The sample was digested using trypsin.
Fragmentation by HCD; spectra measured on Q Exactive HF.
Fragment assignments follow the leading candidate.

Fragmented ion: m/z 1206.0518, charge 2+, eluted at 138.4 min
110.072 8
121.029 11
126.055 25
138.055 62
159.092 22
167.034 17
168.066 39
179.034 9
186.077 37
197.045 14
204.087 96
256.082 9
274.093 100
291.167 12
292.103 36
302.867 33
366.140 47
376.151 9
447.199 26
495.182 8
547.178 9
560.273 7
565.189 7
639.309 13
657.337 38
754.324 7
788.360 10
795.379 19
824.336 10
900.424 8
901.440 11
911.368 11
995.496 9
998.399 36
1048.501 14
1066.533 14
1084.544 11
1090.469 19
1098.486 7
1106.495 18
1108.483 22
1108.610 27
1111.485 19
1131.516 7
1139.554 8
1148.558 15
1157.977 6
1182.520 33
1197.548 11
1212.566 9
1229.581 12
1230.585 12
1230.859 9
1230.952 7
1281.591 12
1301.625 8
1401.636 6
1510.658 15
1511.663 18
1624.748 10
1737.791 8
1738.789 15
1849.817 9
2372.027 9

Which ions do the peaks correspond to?
447.20 [y4] | 657.34 [y6] | 824.34 [y7] | 911.37 [y8] | 998.40 [y9] | 1111.49 [y10] | 1182.52 [y11] | 1281.59 [y12] | 1510.66 [y14] | 1737.79 [y16] | 788.36 [b7] | 901.44 [b8] | 1229.58 [b11] | 900.42 [y9-H3PO4] | 1084.54 [y11-H3PO4] | 1849.82 [y17-NH3] | 1212.57 [b11-NH3] | 1197.55 [p-NH3++] | 110.07 [H immonium] | 159.09 [W immonium] | 1230.59 [b11 isotope] | 1511.66 [y14 isotope] | 1738.79 [y16 isotope]

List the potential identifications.
LSWGTENLDNVALSSS[+79.9663]PIHSGF
Confidence in the match: near certain
Competing matches: none found

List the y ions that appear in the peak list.
y4, y6, y7, y8, y9, y10, y11, y12, y14 and y16.

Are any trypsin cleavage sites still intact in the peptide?
Missed sites: 0.

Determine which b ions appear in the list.
b7, b8 and b11.

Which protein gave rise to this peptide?
Ankyrin-2 (ANK2, Q01484), residues 947 to 968.